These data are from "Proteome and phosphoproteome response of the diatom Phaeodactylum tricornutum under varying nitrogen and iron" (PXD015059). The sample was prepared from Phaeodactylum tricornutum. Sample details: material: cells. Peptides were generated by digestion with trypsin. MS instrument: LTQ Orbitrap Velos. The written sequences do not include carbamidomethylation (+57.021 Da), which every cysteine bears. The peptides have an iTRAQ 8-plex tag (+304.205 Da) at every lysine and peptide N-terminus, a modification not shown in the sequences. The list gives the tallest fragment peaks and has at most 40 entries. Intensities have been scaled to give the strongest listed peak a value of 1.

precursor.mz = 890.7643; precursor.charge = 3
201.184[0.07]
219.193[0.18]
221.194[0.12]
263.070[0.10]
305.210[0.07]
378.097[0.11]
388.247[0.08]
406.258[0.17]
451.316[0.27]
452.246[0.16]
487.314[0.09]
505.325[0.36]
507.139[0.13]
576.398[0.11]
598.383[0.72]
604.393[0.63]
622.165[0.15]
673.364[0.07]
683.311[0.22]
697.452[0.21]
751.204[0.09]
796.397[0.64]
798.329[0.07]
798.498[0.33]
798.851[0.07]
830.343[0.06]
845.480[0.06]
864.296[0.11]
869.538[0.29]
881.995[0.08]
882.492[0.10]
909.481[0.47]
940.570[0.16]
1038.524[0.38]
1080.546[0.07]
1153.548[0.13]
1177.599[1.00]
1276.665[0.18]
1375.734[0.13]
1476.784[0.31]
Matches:
1. M(+15.99)CAILEDM(+15.99)DEDAAATVFK, near certain, 99%
Elemental formula: C99[13C]14H184N26[15N]2O39S3
Theoretical neutral mass: 2669.2848 Da
Mass error: -5.1 ppm
Share of listed intensity explained: 51%
Source protein: Adaptor protein ClpS core domain-containing protein (PTTT1_LOCUS27592, A0A8J9T5B5)
Protein positions: 109-126
Taxon: Phaeodactylum tricornutum
Observed mass: 2669.271 Da
Peak annotations: 598.383 -> y2+, 796.397 -> b4+, 909.481 -> b5+, 1038.524 -> b6+, 798.498 -> y4+, 869.538 -> y5+, 451.316 -> y1+, 683.311 -> b3+, 697.452 -> y3+, 452.246 -> b1+, 940.570 -> y6+, 1153.548 -> b7+, 507.139 -> int(EDM(+15.99)D), 378.097 -> int(DM(+15.99)D), 263.070 -> int(DM(+15.99)), 305.210 -> whole tag, 845.480 -> b5-CH4SO+